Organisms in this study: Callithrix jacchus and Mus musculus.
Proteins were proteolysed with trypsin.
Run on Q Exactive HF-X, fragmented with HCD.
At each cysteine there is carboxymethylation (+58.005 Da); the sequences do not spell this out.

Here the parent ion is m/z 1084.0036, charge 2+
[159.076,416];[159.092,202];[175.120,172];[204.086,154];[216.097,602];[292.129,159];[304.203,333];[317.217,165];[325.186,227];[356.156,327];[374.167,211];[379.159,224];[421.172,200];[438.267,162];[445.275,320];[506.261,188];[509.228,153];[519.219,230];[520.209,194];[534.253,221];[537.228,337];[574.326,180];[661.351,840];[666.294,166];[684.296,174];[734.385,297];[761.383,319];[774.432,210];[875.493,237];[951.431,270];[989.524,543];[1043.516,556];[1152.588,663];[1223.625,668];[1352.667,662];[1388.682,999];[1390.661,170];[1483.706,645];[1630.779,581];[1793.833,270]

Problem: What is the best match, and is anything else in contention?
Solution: SASQYFMEAYNTISEQAVK
How sure: very high, 99%
Next best: -

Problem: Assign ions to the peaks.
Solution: b2 (159.076), internal SQ (216.097), internal QY (292.129), y3 (317.217), b4-H2O (356.156), b4 (374.167), internal SQY (379.159), y4 (445.275), b5-H2O (519.219), b5-NH3 (520.209), b5 (537.228), y5 (574.326), y6 (661.351), b6-H2O (666.294), b6 (684.296), y7 (774.432), y8 (875.493), y9 (989.524), y10 (1152.588), y11 (1223.625), y12 (1352.667), y13 (1483.706), y14 (1630.779), y15 (1793.833)

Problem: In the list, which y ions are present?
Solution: y3, y4, y5, y6, y7, y8, y9, y10, y11, y12, y13, y14 and y15.

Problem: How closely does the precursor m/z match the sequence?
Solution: m/z (calc) = 1084.0042; error = -0.6 ppm.

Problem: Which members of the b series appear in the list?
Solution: b2, b4, b5 and b6.

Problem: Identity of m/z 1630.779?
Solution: m/z 1630.779 is identified as y14, representing the last 14 residues (FMEAYNTISEQAVK), charge 1+.